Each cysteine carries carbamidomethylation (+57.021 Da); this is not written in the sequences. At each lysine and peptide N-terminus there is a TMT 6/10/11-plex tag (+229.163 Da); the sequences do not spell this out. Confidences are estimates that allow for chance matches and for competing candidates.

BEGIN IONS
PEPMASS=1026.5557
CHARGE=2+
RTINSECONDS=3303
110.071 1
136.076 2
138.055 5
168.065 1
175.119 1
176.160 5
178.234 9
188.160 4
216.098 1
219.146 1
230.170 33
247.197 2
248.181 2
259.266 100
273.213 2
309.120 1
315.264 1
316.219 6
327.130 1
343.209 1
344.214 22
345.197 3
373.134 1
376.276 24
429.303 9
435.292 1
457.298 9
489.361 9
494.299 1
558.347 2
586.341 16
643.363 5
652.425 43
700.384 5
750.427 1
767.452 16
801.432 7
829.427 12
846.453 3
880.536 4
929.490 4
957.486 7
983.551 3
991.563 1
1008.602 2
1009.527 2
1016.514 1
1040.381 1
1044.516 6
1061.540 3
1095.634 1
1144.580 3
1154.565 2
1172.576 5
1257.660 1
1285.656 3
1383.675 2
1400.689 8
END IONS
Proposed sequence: NIEGGEQSQLN(deam)YLK 99%
Modifications: deamidation on N11 | Molecular formula: C84[13C]8H148N20[15N]2O30 | Mass error: +1.3 ppm | Matched intensity: 63% | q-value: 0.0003 | Protein match: Glutamate--tRNA ligase (gltX, P22250) | Organism: Bacillus subtilis | Neutral mass: 2051.097 Da | Order not fixed by the main ion series: none
Ion assignments: {"imm(Y)": 136.08, "QS internal": 216.10, "tag ion": 230.17, "a_1": 316.22, "b_1": 344.21, "EGGE internal": 373.13, "y_1": 376.28, "a_2": 429.30, "b_2": 457.30, "y_2": 489.36, "a_3": 558.35, "b_3": 586.34, "b_4": 643.36, "y_3": 652.43, "b_5": 700.38, "y_4-NH3": 750.43, "y_4": 767.45, "a_6": 801.43, "b_6": 829.43, "y_5": 880.54, "a_7": 929.49, "b_7": 957.49, "y_6-NH3": 991.56, "y_6": 1008.60, "b_8": 1044.52, "y_7": 1095.63, "a_9": 1144.58, "b_9-H2O": 1154.57, "b_9": 1172.58, "a_10": 1257.66, "b_10": 1285.66, "b_11": 1400.69}

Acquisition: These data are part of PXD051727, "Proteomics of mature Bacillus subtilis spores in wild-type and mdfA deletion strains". The specimen is from Bacillus subtilis PY79. Sample details: strain: PY79; material: mature spores; extract: high pH reversed-phase peptide fraction; fraction: 2. Cleavage enzyme: trypsin. MS used: Orbitrap Fusion.